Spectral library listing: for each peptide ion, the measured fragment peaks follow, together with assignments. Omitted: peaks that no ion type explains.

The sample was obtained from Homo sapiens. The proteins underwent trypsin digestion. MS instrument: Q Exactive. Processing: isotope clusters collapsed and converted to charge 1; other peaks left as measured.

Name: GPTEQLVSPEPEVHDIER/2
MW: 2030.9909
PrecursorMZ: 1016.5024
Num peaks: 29
181.096 24 int. PT-H2O
199.108 44 int. PT
227.102 22 int. PE
238.119 124 b3-H2O
240.097 32 int. EQ-H2O
256.128 91 b3
258.109 55 int. EQ
328.151 21 int. PTE
367.159 92 b4-H2O
385.171 56 b4
417.246 258 y3
456.209 60 int. PTEQ
495.220 37 b5-H2O
513.230 68 b5
532.274 41 y4
598.320 37 a6
608.302 52 b6-H2O
626.317 50 b6
669.333 82 y5
707.371 21 b7-H2O
768.404 146 y6
994.495 539 y8
1123.546 32 y9
1220.588 886 y10
1289.612 72 y11-H2O
1307.625 999 y11
1406.691 551 y12
1519.770 237 y13
1630.792 20 y14-NH3
Reliability: firm

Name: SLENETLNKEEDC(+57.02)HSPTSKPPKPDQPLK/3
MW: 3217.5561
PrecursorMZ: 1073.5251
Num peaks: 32
201.124 100 b2
216.134 44 int. SK
226.082 51 int. EN-H2O
226.155 54 int. KP
244.093 54 int. EN
298.098 42 int. C(+57.02)H
323.208 155 int. KPP
330.167 38 b3
341.146 52 int. PDQ
357.250 174 y3
414.234 56 int. PTSK
467.298 82 y4-H2O
468.284 185 y4-NH3
485.310 69 y4
535.288 143 int. PPKPD
573.252 58 b5
663.349 143 int. PPKPDQ
697.388 279 y6
760.423 33 y14++
922.540 97 y8
1001.587 41 y9-H2O
1019.589 999 y9
1067.858 33 precursor-NH3+++
1147.690 43 y10
1158.572 43 b10
1402.621 57 b12
1432.828 350 y13
1519.850 90 y14
1699.740 41 b14
1786.760 80 b15
1816.936 40 y16
2432.199 36 y21
Reliability: firm

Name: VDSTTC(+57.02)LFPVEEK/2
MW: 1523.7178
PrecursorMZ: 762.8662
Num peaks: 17
187.107 80 a2
197.129 177 int. PV
215.102 198 b2
258.145 131 y2-H2O
262.085 98 int. TC(+57.02)
276.155 93 y2
284.124 123 b3-H2O
326.169 181 int. PVE
375.172 74 int. TC(+57.02)L
387.190 255 y3-H2O
405.199 148 y3
455.215 178 int. PVEE
601.320 999 y5
748.391 300 y6
861.478 180 y7
1021.504 163 y8
1122.558 91 y9
Reliability: firm